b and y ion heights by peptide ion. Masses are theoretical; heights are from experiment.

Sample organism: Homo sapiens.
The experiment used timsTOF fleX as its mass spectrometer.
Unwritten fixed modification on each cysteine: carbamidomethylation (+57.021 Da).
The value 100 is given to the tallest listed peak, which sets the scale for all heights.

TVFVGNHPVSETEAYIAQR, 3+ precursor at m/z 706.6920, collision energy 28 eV
201.123=95 = b2
374.215=52 = y3
447.260=71 = b4
476.248=25 = y8²⁺
487.299=15 = y4
699.338=46 = b13²⁺
721.399=32 = y6
734.857=65 = b14²⁺
750.876=63 = y13²⁺
836.408=100 = y15²⁺
850.442=15 = y7
872.931=35 = b16²⁺
885.942=30 = y16²⁺
908.449=34 = b17²⁺
951.489=40 = y8
951.505=27 = b9
959.476=26 = y17²⁺
1167.579=23 = b11
1268.627=32 = b12

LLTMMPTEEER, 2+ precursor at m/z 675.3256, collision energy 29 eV
328.223=38 = b3
562.247=77 = y4
590.304=71 = b5
760.347=100 = y6
891.388=81 = y7
1022.428=44 = y8
1123.476=63 = y9
1236.560=42 = y10

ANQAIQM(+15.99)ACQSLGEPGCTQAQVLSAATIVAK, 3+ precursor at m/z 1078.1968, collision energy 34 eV
317.218=89 = y3
498.267=85 = b5
602.387=52 = y6
673.424=100 = y7
760.456=39 = y8
773.361=77 = b7
844.398=65 = b8
857.961=97 = y17²⁺
950.993=67 = y19²⁺
972.609=87 = y10
1004.429=32 = b9
1051.052=43 = y21²⁺
1100.667=33 = y11
1115.081=25 = y22²⁺
1132.487=52 = b10
1219.519=45 = b11
1518.667=39 = b14

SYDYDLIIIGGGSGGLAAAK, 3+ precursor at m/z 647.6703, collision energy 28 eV
251.103=100 = b2
479.769=78 = y12²⁺
530.330=32 = y6
536.311=22 = y13²⁺
587.351=15 = y7
644.220=24 = b5
674.383=38 = y8
731.405=39 = y9
757.304=38 = b6
788.426=53 = y10
788.441=17 = y17²⁺
845.448=81 = y11
870.388=13 = b7
958.532=6 = y12
983.472=26 = b8
1071.616=34 = y13

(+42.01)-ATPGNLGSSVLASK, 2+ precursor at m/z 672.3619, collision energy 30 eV
418.266=58 = y4
483.220=100 = b5
596.304=71 = b6
653.325=53 = b7
691.398=72 = y7
748.420=90 = y8
861.504=69 = y9
975.547=60 = y10
1032.568=61 = y11
1129.621=50 = y12

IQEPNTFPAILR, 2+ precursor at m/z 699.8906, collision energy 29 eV
242.150=46 = b2
288.203=62 = y2
371.193=84 = b3
468.245=14 = b4
569.377=100 = y5
582.288=43 = b5
683.336=56 = b6
716.445=28 = y6
817.493=29 = y7
830.404=16 = b7
931.536=38 = y8
998.494=25 = b9
1028.589=75 = y9
1111.578=32 = b10
1157.631=33 = y10

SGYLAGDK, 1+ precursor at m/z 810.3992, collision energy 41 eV
308.124=100 = b3
319.161=74 = y3
390.198=70 = y4
421.208=76 = b4
492.245=97 = b5
503.282=95 = y5
549.267=99 = b6
664.294=31 = b7
666.346=28 = y6

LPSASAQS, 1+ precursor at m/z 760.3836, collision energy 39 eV
369.213=100 = b4
392.178=25 = y4
456.245=35 = b5
527.282=49 = b6
550.247=75 = y6
647.299=100 = y7
655.341=70 = b7

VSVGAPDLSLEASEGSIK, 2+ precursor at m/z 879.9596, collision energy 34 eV
347.229=88 = y3
404.250=58 = y4
414.235=74 = b5
620.325=11 = y6
626.314=39 = b7
691.362=87 = y7
739.398=32 = b8
820.405=48 = y8
933.489=27 = y9
1068.557=61 = b11
1345.685=100 = y13
1416.722=31 = y14